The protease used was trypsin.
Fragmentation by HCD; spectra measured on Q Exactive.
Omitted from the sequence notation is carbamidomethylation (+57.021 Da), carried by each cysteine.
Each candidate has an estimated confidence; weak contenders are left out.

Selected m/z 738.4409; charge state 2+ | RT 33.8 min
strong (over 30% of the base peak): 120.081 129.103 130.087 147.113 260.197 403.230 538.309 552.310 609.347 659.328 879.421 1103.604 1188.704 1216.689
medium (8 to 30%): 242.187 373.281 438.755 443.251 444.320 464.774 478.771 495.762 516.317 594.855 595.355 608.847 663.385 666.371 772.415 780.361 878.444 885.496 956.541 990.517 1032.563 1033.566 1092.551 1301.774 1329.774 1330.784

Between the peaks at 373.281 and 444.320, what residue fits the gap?
The difference is 71.039, which corresponds to alanine (A), residue mass 71.037.

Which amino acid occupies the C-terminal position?
The residue is lysine (K).

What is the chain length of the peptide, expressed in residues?
Residues: 12.

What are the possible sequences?
MRKQDIIFAILK, probability 0.99

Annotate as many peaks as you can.
* 147.11 = y1
* 260.20 = y2
* 373.28 = y3
* 444.32 = y4
* 659.33 = b5
* 772.42 = b6
* 885.50 = b7
* 443.25 = b7++
* 1032.56 = b8
* 1103.60 = b9
* 552.31 = b9++
* 1216.69 = b10
* 608.85 = b10++
* 1329.77 = b11
* 129.10 = y1-H2O
* 130.09 = y1-NH3
* 242.19 = y2-H2O
* 1301.77 = a11
* 120.08 = immonium F
* 609.35 = b10++ iso1
* 1033.57 = b8 iso1
* 1330.78 = b11 iso1

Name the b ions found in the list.
b5, b6, b7, b8, b9, b10 and b11.

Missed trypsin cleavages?
No cut occurred after R2 and K3, so the count is 2.

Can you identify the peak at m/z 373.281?
The signal at m/z 373.281 is annotated y3: the last 3 residues (ILK), charge 1+.